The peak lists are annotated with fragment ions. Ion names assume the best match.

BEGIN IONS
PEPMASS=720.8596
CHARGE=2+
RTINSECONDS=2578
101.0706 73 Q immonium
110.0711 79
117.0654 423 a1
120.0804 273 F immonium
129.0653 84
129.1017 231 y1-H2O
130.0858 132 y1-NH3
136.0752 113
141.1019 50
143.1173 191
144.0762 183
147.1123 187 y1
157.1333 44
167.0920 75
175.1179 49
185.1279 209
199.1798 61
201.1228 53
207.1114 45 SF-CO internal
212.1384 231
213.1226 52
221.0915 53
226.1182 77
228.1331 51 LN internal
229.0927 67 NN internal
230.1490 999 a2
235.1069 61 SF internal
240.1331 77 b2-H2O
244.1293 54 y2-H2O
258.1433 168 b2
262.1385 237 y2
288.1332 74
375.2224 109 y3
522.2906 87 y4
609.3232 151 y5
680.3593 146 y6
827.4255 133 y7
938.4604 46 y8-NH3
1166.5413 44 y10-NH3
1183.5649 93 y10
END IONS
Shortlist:
* [Carbamidomethyl]-SLNNQFASFIDK (prob. 0.70)

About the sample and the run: Sample details: genotype: wild type. The peptides result from digestion with trypsin. Ions fragmented via HCD.